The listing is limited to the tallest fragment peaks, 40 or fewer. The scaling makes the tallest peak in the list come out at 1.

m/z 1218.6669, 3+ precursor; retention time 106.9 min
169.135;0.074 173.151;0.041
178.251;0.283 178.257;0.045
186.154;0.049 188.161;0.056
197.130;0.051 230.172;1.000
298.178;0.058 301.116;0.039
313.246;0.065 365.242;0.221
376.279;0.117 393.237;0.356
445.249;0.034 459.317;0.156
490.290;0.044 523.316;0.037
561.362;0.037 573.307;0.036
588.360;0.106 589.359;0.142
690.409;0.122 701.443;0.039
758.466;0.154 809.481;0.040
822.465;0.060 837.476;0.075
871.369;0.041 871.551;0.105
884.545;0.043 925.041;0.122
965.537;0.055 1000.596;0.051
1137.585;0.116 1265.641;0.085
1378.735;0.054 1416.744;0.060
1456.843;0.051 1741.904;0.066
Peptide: [+229.1629]-YPVTFQGDQILK[+229.1629]PVEAC[+57.0215]GQEIGLEM[+15.9949]K[+229.1629] - 99%
Calculated mass: 3652.9453 Da | Mass error: +9.2 ppm | Matched intensity: 82% | Organism: Desulfitobacterium hafniense | Precursor neutral mass: 3652.979 Da
Interpreted peaks:
* 376.279 = y1
* 523.316 = y2
* 822.465 = y5
* 393.237 = b1
* 490.290 = b2
* 589.359 = b3
* 690.409 = b4
* 837.476 = b5
* 965.537 = b6
* 1137.585 = b8
* 1265.641 = b9
* 1378.735 = b10
* 925.041 = b12++
* 459.317 = y2-CH4SO
* 588.360 = y3-CH4SO
* 701.443 = y4-CH4SO
* 758.466 = y5-CH4SO
* 871.551 = y6-CH4SO
* 1000.596 = y7-CH4SO
* 1416.744 = y11-CH4SO
* 1741.904 = y14-CH4SO
* 365.242 = a1
* 561.362 = a3
* 809.481 = a5
* 298.178 = internal-PVT
* 301.116 = internal-QGD
* 445.249 = internal-PVTF
* 573.307 = internal-PVTFQ
* 230.172 = intact tag

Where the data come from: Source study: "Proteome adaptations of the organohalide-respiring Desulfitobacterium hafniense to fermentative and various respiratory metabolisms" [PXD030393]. Sample origin: Desulfitobacterium hafniense DCB-2. Desulfitobacterium hafniense strain DCB-2 was grown in six conditions (pyruvate fermentation and five respiratory combinations of electron donors: pyruvate, lactate, H2; and acceptors: fumarate, the organohalide 3-chloro-4-hydroxyphenylacetate) to identify proteins linked to each energy metabolism. Triplicate cultures (18 samples) were split over two TMT10plex sets with a pooled bridge channel, each set fractionated into 12 OFF-Gel fractions. Peptides were generated by digestion with trypsin. Acquisition details: instrument Orbitrap Fusion Lumos, fragmentation HCD.